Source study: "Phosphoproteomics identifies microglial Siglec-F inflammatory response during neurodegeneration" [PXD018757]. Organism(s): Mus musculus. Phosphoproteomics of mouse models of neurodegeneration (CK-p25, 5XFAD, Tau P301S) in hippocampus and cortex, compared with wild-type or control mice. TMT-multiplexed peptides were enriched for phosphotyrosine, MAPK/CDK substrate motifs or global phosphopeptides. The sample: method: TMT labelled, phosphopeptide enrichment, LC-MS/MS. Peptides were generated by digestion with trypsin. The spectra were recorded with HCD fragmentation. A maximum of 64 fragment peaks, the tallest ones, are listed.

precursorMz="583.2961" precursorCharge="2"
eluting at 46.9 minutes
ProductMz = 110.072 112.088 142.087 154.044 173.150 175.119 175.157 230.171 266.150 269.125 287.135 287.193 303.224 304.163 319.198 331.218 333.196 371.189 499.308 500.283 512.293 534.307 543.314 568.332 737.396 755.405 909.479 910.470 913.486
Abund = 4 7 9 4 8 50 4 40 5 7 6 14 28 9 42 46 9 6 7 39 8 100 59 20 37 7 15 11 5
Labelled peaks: 175.119 is y1 +R; 304.163 is y2 +E; 500.283 is y4 +PV; 331.218 is b1 +(+229.16)-T; 499.308 is b3 +PA; 287.135 is y2-NH3; 737.396 is y7-H3PO4; 568.332 is b4-H3PO4; 303.224 is a1; 534.307 is prec-H3PO4++; 112.088 is immonium R-NH3; 230.171 is intact tag
First choice: (+229.16)-TPAS(+79.97)PVER
Chance of being right: 0.99
Not ruled out: n/a
Chemical formula: C44[13C]4H82N12[15N]O18P; Theoretical neutral mass: 1164.5743 Da; From protein: Rho GTPase-activating protein 33 (Arhgap33, Q80YF9); Residues: 591-598; Stretches of unproven order: P2-A3, P5-V6